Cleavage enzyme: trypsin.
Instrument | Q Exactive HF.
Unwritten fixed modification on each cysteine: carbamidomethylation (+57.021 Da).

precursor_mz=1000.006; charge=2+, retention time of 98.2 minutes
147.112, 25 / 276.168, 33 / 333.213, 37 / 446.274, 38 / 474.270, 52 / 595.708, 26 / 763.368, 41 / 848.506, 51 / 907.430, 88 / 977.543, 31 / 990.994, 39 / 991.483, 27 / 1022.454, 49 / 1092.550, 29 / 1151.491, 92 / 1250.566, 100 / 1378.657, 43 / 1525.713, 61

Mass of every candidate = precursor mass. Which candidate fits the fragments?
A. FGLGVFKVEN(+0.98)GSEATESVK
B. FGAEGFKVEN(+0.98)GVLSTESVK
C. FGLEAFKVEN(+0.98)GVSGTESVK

Chosen: A (FGLGVFKVEN(+0.98)GSEATESVK).

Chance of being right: 0.99
Fragment annotation:
- y(1), 147.112
- internal FK, 276.168
- y(3), 333.213
- a(5), 446.274
- b(5), 474.270
- y(7), 763.368
- b(8), 848.506
- y(9), 907.430
- b(9), 977.543
- prec-H2O++, 990.994
- prec-NH3++, 991.483
- y(10), 1022.454
- b(10), 1092.550
- y(11), 1151.491
- y(12), 1250.566
- y(13), 1378.657
- y(14), 1525.713